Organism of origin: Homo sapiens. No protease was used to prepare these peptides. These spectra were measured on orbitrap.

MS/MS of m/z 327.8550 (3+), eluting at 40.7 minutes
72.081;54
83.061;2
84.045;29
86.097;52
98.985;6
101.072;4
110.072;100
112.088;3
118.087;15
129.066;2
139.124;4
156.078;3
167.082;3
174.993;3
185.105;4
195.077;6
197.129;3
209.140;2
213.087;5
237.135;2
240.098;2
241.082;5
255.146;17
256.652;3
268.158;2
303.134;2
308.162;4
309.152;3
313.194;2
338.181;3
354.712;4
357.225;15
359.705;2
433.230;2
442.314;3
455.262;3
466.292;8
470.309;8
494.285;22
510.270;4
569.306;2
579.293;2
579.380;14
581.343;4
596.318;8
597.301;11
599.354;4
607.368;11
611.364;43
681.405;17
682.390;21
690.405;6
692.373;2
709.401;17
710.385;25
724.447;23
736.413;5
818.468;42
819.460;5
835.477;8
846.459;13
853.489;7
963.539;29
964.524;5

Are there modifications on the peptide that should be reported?
None.

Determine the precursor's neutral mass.
980.543 Da = 3 × (m/z − 1.00728).

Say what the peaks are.
imm. V at 72.081; imm. E-18 at 84.045; imm. L/I at 86.097; a1 at 101.072; imm. H at 110.072; imm. R-17 at 112.088; y1 at 118.087; y2-18 at 237.135; b2-18 at 240.098; b2-17 at 241.082; y2 at 255.146; int. SIH at 338.181; int. IRS at 357.225; y4 at 455.262; int. IRSI at 470.309; int. RSIH at 494.285; b4-17 at 510.270; b5-18 at 596.318; b5-17 at 597.301; y5 at 611.364; b6-18 at 709.401; b6-17 at 710.385; y6 at 724.447; y7-18 at 835.477; b7-18 at 846.459; y7 at 853.489

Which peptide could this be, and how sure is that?
QEIRSIHV (prob. 0.99)

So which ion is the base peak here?
Identity of m/z 110.072: imm. H - the immonium ion of histidine.